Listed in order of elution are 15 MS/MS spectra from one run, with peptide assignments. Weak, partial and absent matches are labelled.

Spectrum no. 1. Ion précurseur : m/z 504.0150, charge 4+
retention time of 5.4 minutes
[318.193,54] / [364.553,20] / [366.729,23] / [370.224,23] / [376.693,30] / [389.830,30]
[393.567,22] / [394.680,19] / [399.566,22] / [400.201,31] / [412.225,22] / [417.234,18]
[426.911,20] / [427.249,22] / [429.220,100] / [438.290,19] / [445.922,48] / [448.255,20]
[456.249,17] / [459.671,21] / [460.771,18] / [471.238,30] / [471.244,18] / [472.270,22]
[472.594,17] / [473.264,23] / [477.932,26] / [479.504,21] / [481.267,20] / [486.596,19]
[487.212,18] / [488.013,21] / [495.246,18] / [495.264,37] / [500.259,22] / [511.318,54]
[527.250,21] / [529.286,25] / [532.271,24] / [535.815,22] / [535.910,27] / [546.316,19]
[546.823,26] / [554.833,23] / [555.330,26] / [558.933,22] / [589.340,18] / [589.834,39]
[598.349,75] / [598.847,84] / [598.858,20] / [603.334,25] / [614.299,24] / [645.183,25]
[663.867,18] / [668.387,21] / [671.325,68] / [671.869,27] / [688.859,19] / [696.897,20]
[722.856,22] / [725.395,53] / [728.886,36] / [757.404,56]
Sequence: RGSQAGGGM[Oxidation]SSFKTRVKSR
ID confidence: very likely, 90%
PTMs: oxidation on M9
Peak assignments: 370.224 -> y9(3+), 429.220 -> b4, 448.255 -> y11(3+), 488.013 -> prec-64(4+), 500.259 -> b5, 511.318 -> y8(2+), 546.316 -> y9-17(2+), 554.833 -> y9(2+), 555.330 -> y9(2+) iso1, 589.340 -> y10-18(2+), 589.834 -> y10-17(2+), 598.349 -> y10(2+), 598.847 -> y10(2+) iso1, 614.299 -> b7, 671.325 -> b8, 671.869 -> y11(2+), 728.886 -> y13(2+), 757.404 -> y14(2+)

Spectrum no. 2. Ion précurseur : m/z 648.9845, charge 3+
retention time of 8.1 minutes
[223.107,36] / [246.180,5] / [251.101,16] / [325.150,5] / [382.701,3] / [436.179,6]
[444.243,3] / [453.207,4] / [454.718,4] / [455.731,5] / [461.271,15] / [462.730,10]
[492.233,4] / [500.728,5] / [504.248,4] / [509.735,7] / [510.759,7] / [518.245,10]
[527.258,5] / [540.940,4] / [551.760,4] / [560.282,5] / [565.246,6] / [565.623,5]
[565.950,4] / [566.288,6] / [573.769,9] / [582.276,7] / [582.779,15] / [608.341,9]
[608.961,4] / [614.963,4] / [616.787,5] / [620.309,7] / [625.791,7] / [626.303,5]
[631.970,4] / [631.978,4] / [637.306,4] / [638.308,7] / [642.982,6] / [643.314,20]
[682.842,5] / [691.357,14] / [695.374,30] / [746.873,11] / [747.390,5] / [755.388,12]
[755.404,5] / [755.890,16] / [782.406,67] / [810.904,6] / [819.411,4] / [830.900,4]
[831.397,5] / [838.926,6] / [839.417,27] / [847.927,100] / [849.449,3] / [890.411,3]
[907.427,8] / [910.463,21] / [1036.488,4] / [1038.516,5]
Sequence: SYGQQKSQQQSSFSQVK
ID confidence: near certain, 99%
PTMs: none
Peak assignments: 223.107 -> a2, 246.180 -> y2, 251.101 -> b2, 382.701 -> y7-18(2+), 436.179 -> b4, 444.243 -> y4-17, 455.731 -> y8(2+), 461.271 -> y4, 509.735 -> b9-17(2+), 510.759 -> y9-18(2+), 518.245 -> b9(2+), 565.623 -> y15(3+), 573.769 -> b10-17(2+), 582.276 -> b10(2+), 608.341 -> y5, 616.787 -> b11-18(2+), 625.791 -> b11(2+), 642.982 -> prec-18(3+), 643.314 -> prec-17(3+), 682.842 -> y12-17(2+), 691.357 -> y12(2+), 695.374 -> y6, 746.873 -> y13-17(2+), 755.388 -> y13(2+), 755.890 -> y13(2+) iso1, 782.406 -> y7, 810.904 -> y14-17(2+), 819.411 -> y14(2+), 838.926 -> y15-18(2+), 839.417 -> y15-17(2+), 847.927 -> y15(2+), 890.411 -> b8-17, 907.427 -> b8, 910.463 -> y8, 1038.516 -> y9

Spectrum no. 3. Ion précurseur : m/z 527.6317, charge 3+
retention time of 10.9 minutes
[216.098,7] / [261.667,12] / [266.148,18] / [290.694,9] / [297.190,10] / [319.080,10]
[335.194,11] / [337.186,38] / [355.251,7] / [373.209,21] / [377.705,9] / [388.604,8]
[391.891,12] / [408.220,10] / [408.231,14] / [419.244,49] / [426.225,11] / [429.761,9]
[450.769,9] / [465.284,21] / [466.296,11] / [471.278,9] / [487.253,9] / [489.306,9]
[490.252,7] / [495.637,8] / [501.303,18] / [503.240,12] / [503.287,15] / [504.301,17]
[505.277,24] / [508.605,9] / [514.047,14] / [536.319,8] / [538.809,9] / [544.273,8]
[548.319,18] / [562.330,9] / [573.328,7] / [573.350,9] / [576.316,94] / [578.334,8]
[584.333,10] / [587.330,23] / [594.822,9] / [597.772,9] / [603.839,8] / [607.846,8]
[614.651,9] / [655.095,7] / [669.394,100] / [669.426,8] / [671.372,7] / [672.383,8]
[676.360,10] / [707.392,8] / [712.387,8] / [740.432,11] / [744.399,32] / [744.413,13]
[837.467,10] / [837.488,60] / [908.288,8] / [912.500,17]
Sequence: APAPAPAPAPAPAKPKE
ID confidence: near certain, 99%
PTMs: none
Peak assignments: 266.148 -> int. PAP, 297.190 -> int. PAK, 335.194 -> y6(2+), 337.186 -> b4, 373.209 -> y3, 408.220 -> b5, 419.244 -> y8(2+), 465.284 -> int. PAPAK, 501.303 -> y4, 503.287 -> y10(2+), 505.277 -> b6, 538.809 -> y11(2+), 548.319 -> a7, 576.316 -> b7, 578.334 -> y12-18(2+), 587.330 -> y12(2+), 669.394 -> y6, 671.372 -> y14(2+), 740.432 -> y7, 744.399 -> b9, 837.488 -> y8, 912.500 -> b11

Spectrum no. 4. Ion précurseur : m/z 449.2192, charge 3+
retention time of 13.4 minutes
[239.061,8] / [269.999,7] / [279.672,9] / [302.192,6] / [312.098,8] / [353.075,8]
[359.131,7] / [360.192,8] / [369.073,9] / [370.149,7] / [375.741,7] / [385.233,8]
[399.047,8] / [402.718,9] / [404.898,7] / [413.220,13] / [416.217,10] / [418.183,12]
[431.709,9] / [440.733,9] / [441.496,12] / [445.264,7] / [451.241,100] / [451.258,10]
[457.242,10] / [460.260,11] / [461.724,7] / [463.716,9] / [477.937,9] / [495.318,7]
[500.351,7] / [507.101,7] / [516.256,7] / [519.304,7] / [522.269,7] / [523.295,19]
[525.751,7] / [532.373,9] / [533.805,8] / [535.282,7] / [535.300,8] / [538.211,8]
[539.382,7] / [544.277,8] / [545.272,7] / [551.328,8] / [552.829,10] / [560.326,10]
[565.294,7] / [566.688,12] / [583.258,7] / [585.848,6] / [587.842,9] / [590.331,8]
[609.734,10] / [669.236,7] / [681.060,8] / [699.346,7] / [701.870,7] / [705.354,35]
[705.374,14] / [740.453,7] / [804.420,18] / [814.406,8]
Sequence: EEWPVDETKRG
ID confidence: near certain, 99%
PTMs: none
Peak assignments: 402.718 -> y7(2+), 451.241 -> y8(2+), 535.282 -> y9-18(2+), 544.277 -> y9(2+), 590.331 -> y5, 705.354 -> y6, 804.420 -> y7

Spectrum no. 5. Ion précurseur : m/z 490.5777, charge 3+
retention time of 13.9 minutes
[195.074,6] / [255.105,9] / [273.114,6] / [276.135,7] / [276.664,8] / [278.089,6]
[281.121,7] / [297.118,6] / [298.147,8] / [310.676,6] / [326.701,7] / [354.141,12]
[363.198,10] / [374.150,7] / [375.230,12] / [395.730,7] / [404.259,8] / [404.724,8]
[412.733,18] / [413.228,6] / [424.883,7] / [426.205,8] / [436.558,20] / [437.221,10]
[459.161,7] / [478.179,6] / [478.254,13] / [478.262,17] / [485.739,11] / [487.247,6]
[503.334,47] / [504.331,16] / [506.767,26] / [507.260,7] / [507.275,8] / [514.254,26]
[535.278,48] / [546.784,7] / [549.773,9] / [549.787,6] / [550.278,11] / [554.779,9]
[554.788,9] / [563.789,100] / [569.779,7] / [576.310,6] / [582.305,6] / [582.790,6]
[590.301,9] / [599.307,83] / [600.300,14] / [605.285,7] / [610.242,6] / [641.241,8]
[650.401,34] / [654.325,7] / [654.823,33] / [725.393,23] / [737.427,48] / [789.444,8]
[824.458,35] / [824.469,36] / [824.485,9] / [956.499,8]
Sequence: GSQAGGGMSSFKTRV
ID confidence: near certain, 99%
PTMs: none
Peak assignments: 255.105 -> b3-18, 273.114 -> b3, 375.230 -> y3, 412.733 -> y7(2+), 478.254 -> y8(2+), 503.334 -> y4, 506.767 -> y9(2+), 535.278 -> y10(2+), 554.779 -> y11-18(2+), 563.789 -> y11(2+), 590.301 -> y12-18(2+), 599.307 -> y12(2+), 650.401 -> y5, 654.325 -> y13-18(2+), 654.823 -> y13-17(2+), 737.427 -> y6, 824.458 -> y7

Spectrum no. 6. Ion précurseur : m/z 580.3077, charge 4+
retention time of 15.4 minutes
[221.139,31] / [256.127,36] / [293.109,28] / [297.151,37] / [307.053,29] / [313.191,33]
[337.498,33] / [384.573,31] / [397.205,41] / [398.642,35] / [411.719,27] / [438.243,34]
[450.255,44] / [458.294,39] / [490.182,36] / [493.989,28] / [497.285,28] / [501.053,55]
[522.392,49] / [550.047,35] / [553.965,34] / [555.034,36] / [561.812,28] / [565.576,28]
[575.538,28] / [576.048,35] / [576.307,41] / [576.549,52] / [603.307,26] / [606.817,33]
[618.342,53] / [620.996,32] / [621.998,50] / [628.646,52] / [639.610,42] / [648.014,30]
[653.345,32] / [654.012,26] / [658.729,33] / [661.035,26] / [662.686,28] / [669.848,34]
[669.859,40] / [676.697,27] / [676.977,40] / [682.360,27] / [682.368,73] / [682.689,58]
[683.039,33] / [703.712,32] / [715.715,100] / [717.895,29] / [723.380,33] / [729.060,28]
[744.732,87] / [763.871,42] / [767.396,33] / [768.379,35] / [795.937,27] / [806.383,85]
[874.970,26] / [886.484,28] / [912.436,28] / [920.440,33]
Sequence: SSVSQIKSYGQLKSGGSQVKSY
ID confidence: very likely, 90%
PTMs: none
Peak assignments: 256.127 -> b3-18, 397.205 -> y3, 576.048 -> prec-17(4+), 653.345 -> y18(3+), 669.859 -> y13(2+), 682.360 -> y19(3+), 682.689 -> y19(3+) iso1, 767.396 -> b15-17(2+), 768.379 -> y7, 912.436 -> y9

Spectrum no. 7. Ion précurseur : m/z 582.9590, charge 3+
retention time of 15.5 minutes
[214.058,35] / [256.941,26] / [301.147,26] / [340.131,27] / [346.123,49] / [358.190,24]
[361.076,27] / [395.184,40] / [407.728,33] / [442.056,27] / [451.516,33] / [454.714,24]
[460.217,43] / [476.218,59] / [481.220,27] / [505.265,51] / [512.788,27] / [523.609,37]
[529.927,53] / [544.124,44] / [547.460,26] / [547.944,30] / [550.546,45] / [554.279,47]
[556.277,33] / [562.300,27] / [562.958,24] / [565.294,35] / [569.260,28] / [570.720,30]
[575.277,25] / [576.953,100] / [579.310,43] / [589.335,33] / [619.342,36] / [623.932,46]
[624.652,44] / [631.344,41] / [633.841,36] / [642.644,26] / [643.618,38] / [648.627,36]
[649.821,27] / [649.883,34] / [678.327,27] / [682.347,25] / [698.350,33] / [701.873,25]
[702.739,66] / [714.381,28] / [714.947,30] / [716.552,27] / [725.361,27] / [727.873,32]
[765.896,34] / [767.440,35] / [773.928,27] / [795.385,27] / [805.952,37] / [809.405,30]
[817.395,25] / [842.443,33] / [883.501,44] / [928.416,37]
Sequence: SEEIKMSEVKSHETL
ID confidence: toss-up, 60%
Peak assignments: 346.123 -> b3, 576.953 -> prec-18(3+), 714.381 -> y6, 765.896 -> y13(2+)

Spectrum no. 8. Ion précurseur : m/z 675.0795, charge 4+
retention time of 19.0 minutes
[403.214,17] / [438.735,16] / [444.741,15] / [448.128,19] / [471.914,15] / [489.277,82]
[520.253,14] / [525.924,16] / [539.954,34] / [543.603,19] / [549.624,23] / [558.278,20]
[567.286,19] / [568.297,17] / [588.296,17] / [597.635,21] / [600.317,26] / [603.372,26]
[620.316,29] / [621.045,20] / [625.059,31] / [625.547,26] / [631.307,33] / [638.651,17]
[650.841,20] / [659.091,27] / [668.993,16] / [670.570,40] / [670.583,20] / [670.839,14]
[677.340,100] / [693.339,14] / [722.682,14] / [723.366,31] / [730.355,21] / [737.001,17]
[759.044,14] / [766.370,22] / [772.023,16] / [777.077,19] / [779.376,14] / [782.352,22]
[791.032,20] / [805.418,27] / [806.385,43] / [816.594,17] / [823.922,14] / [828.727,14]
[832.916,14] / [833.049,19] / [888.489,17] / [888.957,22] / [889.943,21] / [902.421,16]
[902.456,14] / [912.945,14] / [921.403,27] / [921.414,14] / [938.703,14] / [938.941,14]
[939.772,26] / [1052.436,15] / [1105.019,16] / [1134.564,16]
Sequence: SLKGFSQQTQHKGFAMDEGMSQVR
ID confidence: very likely, 90%
PTMs: none
Peak assignments: 438.735 -> b8(2+), 489.277 -> y4, 620.316 -> y5, 631.307 -> b17(3+), 670.570 -> prec-18(4+), 677.340 -> y6, 693.339 -> b19(3+), 737.001 -> b20(3+), 806.385 -> y7, 833.049 -> y22(3+), 888.957 -> b16(2+), 902.421 -> y16-18(2+), 921.414 -> y8, 1052.436 -> y9, 1105.019 -> b20(2+)

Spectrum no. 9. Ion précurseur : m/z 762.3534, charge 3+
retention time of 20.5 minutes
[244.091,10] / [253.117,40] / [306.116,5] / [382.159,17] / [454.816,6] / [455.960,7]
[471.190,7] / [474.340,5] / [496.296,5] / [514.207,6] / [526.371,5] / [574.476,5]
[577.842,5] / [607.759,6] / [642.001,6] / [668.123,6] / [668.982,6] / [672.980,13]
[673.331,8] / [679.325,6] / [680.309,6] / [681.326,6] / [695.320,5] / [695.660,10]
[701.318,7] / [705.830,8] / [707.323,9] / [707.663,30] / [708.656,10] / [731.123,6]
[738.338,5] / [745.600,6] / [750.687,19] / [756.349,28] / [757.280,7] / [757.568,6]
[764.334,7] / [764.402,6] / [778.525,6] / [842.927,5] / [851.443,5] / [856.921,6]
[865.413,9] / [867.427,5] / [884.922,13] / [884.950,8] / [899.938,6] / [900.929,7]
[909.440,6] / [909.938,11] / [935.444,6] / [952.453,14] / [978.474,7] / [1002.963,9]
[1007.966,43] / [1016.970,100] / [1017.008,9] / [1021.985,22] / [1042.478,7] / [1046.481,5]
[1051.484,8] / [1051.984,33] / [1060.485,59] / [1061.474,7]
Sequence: ENSWSNFKSKHPSSISSESF
ID confidence: very likely, 90%
PTMs: none
Peak assignments: 244.091 -> b2, 253.117 -> y2, 382.159 -> y3, 681.326 -> y18(3+), 738.338 -> y7-18, 756.349 -> y7, 865.413 -> b15(2+), 884.922 -> y16(2+), 899.938 -> b16-18(2+), 952.453 -> b17(2+), 1007.966 -> b18-18(2+), 1016.970 -> b18(2+), 1051.484 -> b19-18(2+), 1051.984 -> b19-17(2+), 1060.485 -> b19(2+)

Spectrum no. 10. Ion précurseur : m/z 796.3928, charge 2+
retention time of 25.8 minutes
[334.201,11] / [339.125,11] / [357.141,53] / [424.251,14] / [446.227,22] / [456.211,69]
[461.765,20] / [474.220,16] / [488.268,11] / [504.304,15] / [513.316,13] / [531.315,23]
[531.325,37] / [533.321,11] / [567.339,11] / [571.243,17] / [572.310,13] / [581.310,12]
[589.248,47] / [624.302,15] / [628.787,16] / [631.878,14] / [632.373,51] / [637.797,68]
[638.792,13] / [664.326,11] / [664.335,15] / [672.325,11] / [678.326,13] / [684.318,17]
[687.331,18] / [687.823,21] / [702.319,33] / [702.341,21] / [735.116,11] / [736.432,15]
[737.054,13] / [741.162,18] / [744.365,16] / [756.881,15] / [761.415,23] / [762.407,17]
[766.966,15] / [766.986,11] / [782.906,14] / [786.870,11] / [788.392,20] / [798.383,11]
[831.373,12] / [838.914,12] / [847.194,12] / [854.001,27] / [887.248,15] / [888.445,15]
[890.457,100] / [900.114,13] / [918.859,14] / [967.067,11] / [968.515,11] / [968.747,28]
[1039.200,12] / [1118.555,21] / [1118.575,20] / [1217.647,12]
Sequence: ADTSVDLEETGRVLS
ID confidence: near certain, 99%
PTMs: none
Peak assignments: 357.141 -> b4-18, 446.227 -> a5, 456.211 -> b5-18, 474.220 -> b5, 513.316 -> y5-18, 531.325 -> y5, 589.248 -> b6, 628.787 -> b12-18(2+), 632.373 -> y6, 637.797 -> b12(2+), 678.326 -> b13-18(2+), 684.318 -> b7-18, 687.331 -> b13(2+), 761.415 -> y7, 831.373 -> b8, 890.457 -> y8, 1118.575 -> y10, 1217.647 -> y11

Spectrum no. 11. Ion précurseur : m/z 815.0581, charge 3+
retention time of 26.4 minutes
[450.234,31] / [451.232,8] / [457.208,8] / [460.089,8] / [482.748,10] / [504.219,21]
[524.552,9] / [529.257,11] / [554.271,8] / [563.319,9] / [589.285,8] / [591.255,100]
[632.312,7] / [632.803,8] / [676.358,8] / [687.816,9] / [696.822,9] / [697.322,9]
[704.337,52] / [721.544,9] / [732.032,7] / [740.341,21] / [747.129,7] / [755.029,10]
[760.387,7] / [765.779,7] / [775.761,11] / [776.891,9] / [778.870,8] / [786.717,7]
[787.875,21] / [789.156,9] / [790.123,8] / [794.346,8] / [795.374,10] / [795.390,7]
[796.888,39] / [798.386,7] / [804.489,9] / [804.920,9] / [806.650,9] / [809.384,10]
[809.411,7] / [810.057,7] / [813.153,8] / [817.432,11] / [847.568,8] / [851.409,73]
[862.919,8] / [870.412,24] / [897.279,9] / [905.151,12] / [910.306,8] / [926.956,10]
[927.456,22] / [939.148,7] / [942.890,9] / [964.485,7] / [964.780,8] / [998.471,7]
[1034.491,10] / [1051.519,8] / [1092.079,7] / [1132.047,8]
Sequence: GKYTPSGQSGAAASESLFISNHAY
ID confidence: very likely, 90%
PTMs: none
Peak assignments: 450.234 -> b4, 482.748 -> y8(2+), 504.219 -> y4, 591.255 -> y5, 632.312 -> b14(2+), 687.816 -> b15-18(2+), 696.822 -> b15(2+), 697.322 -> b15(2+) iso1, 704.337 -> y6, 740.341 -> b16(2+), 787.875 -> b17-18(2+), 796.888 -> b17(2+), 809.384 -> prec-17(3+), 851.409 -> y7, 870.412 -> b18(2+), 926.956 -> b19(2+), 964.485 -> y8, 1034.491 -> b11, 1051.519 -> y9

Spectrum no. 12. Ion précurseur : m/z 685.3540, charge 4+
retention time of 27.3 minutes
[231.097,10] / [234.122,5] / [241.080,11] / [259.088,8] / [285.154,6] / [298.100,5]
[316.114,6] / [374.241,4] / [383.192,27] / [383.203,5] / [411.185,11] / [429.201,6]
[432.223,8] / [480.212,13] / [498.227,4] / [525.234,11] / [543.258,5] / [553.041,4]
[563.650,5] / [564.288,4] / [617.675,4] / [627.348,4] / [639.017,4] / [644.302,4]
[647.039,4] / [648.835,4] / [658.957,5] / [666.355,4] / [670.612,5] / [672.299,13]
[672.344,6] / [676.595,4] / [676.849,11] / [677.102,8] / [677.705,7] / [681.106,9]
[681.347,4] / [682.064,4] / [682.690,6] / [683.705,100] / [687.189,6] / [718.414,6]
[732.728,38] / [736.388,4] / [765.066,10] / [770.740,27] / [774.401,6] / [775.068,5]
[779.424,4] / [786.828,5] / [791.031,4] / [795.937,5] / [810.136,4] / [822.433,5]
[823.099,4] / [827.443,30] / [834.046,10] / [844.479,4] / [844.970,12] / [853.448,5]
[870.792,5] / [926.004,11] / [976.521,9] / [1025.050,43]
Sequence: EEGLNFPTYDGKDRVVSLSEKNLK
ID confidence: very likely, 90%
PTMs: none
Peak assignments: 231.097 -> a2, 241.080 -> b2-18, 259.088 -> b2, 285.154 -> int. GLN, 298.100 -> b3-18, 316.114 -> b3, 374.241 -> y3, 411.185 -> b4-18, 429.201 -> b4, 432.223 -> int. GLNF, 525.234 -> b5-18, 617.675 -> y16(3+), 672.299 -> b6-18, 681.106 -> prec-17(4+), 683.705 -> y18(3+), 718.414 -> y6, 732.728 -> y19(3+), 770.740 -> y20(3+), 827.443 -> y22(3+), 844.479 -> y15(2+), 926.004 -> y16(2+), 976.521 -> y17(2+), 1025.050 -> y18(2+)

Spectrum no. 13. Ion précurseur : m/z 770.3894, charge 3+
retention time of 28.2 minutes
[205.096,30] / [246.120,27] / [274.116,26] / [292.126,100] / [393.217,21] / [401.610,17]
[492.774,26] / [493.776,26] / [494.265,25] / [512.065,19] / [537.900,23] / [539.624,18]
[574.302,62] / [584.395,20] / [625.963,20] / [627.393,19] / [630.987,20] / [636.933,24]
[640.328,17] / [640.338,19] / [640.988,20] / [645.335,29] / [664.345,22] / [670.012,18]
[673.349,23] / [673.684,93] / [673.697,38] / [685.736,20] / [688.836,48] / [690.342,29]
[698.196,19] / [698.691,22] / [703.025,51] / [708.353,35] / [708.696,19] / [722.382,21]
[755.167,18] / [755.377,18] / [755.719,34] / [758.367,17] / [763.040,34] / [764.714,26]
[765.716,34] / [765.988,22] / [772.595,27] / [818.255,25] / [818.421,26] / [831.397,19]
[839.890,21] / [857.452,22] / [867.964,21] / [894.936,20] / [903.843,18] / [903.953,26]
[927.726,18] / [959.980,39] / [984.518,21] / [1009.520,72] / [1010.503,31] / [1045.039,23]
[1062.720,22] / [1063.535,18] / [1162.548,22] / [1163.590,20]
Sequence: IAGRHSYAKYNDWDKIVSW
ID confidence: very likely, 90%
PTMs: none
Peak assignments: 205.096 -> y1, 274.116 -> y2-18, 292.126 -> y2, 492.774 -> b9(2+), 574.302 -> b10(2+), 688.836 -> b12(2+), 764.714 -> prec-17(3+), 894.936 -> b15-17(2+), 959.980 -> b16(2+), 1009.520 -> b17(2+), 1162.548 -> y9

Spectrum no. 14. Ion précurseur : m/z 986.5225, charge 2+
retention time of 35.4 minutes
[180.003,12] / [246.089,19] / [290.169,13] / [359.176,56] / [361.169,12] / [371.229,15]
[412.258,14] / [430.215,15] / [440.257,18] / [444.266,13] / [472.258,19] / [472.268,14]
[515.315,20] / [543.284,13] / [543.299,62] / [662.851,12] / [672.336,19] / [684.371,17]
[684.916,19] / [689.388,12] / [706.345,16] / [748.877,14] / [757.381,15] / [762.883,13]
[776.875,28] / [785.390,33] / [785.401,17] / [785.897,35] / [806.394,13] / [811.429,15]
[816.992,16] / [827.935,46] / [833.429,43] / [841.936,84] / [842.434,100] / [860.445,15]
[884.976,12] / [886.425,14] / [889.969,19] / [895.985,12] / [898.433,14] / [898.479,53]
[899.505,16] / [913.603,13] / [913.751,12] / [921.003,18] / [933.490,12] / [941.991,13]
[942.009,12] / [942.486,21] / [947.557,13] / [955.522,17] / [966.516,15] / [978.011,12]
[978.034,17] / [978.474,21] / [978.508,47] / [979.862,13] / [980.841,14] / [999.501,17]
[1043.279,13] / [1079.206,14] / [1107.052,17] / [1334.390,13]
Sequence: MNLLAENGRLGNTQGIISA
ID confidence: near certain, 99%
PTMs: none
Peak assignments: 246.089 -> b2, 290.169 -> y3, 359.176 -> b3, 371.229 -> int. GIIS, 444.266 -> a4, 472.258 -> b4, 543.299 -> b5, 672.336 -> b6, 689.388 -> y7, 776.875 -> b15-17(2+), 785.390 -> b15(2+), 785.401 -> y8-18, 785.897 -> b15(2+) iso1, 833.429 -> b16-17(2+), 841.936 -> b16(2+), 842.434 -> y9-18, 860.445 -> y9, 889.969 -> b17-17(2+), 898.479 -> b17(2+), 921.003 -> y18(2+), 933.490 -> b18-17(2+), 941.991 -> b18(2+), 942.486 -> b18(2+) iso1, 955.522 -> y10-18, 978.011 -> prec-17(2+), 999.501 -> b9

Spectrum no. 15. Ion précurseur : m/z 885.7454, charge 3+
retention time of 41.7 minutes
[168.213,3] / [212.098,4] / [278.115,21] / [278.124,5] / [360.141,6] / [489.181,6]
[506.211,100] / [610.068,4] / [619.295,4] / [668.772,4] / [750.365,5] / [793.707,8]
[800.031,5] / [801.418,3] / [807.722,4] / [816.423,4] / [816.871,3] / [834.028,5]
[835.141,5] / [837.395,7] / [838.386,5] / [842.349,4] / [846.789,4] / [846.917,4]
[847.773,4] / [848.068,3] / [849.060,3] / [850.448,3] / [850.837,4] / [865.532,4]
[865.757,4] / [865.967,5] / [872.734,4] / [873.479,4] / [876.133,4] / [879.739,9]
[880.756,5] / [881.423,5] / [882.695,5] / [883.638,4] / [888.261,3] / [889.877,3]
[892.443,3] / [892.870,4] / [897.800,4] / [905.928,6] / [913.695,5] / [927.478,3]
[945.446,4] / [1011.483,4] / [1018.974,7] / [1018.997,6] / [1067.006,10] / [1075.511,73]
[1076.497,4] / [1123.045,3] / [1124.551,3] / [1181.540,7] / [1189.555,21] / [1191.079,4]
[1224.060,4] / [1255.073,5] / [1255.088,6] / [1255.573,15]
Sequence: NPSNEEMNAKKIEFEQFLPMMQ
ID confidence: very likely, 90%
PTMs: none
Peak assignments: 278.115 -> y2, 360.141 -> int. PMM, 489.181 -> y4-17, 506.211 -> y4, 619.295 -> y5, 879.739 -> prec-18(3+), 881.423 -> b15(2+), 927.478 -> y15(2+), 945.446 -> b16(2+), 1018.974 -> b17(2+), 1067.006 -> b18-17(2+), 1075.511 -> b18(2+), 1189.555 -> b20(2+), 1255.088 -> b21(2+)

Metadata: The sample under study is from Mus musculus. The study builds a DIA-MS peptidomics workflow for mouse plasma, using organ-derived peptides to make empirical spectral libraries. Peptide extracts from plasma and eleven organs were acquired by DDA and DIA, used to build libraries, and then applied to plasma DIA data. Endogenous peptide extraction from mouse plasma (6 µL equivalent) and organs (400 µg equivalent); timsTOF HT LC-MS with DDA and DIA acquisition; some liver DDA runs compare precursor charge ranges 1-5 and 2-5. Sample conditions: material: muscle; extract: endogenous peptide extract. The spectra come from peptides that were not subjected to protease digestion. Instrument | timsTOF HT.